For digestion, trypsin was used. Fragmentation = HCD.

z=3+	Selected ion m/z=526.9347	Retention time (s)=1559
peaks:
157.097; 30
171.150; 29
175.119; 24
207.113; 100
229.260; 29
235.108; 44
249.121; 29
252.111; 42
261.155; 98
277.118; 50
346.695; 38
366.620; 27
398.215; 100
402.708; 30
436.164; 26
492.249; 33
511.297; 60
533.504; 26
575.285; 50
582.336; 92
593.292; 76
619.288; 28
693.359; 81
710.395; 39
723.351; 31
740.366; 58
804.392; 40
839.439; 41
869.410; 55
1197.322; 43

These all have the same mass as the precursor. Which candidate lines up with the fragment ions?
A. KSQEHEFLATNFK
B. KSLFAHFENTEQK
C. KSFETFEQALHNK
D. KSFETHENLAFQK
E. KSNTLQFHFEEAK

KSFETFEQALHNK, choice C.

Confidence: 99%
Ions assigned: 261.155: y2, 398.215: y3, 511.297: y4, 582.336: y5, 710.395: y6, 839.439: y7, 492.249: b4, 593.292: b5, 740.366: b6, 869.410: b7, 693.359: y6-NH3, 575.285: b5-H2O, 207.113: internal SF-CO, 235.108: internal SF, 249.121: internal TF, 252.111: internal HN, 277.118: internal FE